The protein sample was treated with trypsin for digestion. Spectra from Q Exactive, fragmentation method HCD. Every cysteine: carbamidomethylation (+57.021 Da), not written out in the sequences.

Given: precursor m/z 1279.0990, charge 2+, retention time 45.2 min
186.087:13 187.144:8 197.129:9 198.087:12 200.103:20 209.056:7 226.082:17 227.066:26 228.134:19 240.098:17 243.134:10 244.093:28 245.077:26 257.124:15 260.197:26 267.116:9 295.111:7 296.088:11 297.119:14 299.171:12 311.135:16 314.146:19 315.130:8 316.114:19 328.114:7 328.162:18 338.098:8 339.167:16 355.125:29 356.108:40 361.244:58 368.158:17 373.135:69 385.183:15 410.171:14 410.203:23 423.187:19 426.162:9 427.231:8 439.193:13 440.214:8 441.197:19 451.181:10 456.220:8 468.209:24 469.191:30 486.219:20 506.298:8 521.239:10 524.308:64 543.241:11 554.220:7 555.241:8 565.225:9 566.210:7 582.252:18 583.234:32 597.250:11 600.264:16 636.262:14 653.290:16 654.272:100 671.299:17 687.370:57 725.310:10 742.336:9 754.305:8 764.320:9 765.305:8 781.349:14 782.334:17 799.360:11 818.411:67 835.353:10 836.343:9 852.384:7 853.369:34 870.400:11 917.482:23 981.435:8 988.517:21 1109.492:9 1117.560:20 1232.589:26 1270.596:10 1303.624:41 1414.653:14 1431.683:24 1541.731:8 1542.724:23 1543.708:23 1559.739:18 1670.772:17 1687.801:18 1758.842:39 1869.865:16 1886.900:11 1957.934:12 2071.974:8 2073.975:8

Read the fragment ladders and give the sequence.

Neutral mass 2556.183 Da (precursor m/z 1279.0990, 2+).

y fragments, read from the C-terminus, starting with one water and one proton (19.018):
y2 260.197: +241.179 = perhaps K + L/I (order unknown)
y3 361.244: +101.047 = T
y4 524.308: +163.064 = Y
y5 687.370: +163.062 = Y
y6 818.411: +131.041 = M
y7 917.482: +99.071 = V
y8 988.517: +71.035 = A
y9 1117.560: +129.043 = E
y10 1232.589: +115.029 = D
y11 1303.624: +71.035 = A
y12 1431.683: +128.059 = Q
y13 1559.739: +128.056 = Q
y14 1687.801: +128.062 = Q
y15 1758.842: +71.041 = A
y16 1886.900: +128.058 = Q
y17 1957.934: +71.034 = A
y18 2071.974: +114.040 = N
MH+ - last y ion: 485.22 = unidentified residues

For the b series, read from the N-terminus and start from a proton (1.007):
b2 244.093: +243.086 = perhaps D + Q, or E + N, or G + W (order unknown)
b3 373.135: +129.042 = E
b4 486.219: +113.084 = L/I
b5 600.264: +114.045 = N
b6 671.299: +71.035 = A
b7 799.360: +128.061 = Q
b8 870.400: +71.040 = A

These steps get as far as {243.086}ELNAQAQQQADEAVMYYT{241.179}, leaving the gaps open. Any L could be I.

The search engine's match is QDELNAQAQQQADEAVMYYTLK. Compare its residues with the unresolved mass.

Gap 243.086 -> QD (243.086)
Gap 241.179 -> LK (241.179)
Total: 2556.180 Da calculated, 2556.183 Da from the precursor.

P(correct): 0.99
Fragment annotation:
mz,ion
654.27,b6-NH3
373.14,b3
818.41,y6
524.31,y4
361.24,y3
687.37,y5
1303.62,y11
356.11,b3-NH3
1758.84,y15
853.37,b8-NH3
583.23,b5-NH3
469.19,b4-NH3
355.13,b3-H2O
244.09,b2
227.07,b2-NH3
1232.59,y10
260.20,y2
245.08,internal DE
468.21,b4-H2O
1431.68,y12
917.48,y7
1542.72,y13-NH3
988.52,y8
1117.56,y9
486.22,b4
200.10,internal AQ
316.11,internal ADE
314.15,internal NAQ
228.13,internal LN
582.25,b5-H2O
1559.74,y13
1687.80,y14
328.16,internal QAQ
226.08,b2-H2O
1670.77,y14-NH3
782.33,b7-NH3
671.30,b6
1869.87,y16-NH3
653.29,b6-H2O
600.26,b5
385.18,internal QQQ
257.12,internal QQ
781.35,b7-H2O
1414.65,y12-NH3
186.09,internal NA
1957.93,y17
299.17,internal LNA
1886.90,y16
870.40,b8
799.36,b7
1270.60,precursor-NH3++
243.13,internal EL
267.12,internal MY-CO
1109.49,b10-NH3
2071.97,y18
456.22,internal QAQQ
506.30,y4-H2O
427.23,internal LNAQ
981.44,b9-NH3
315.13,internal QAD
1541.73,y13-H2O
852.38,b8-H2O
295.11,internal MY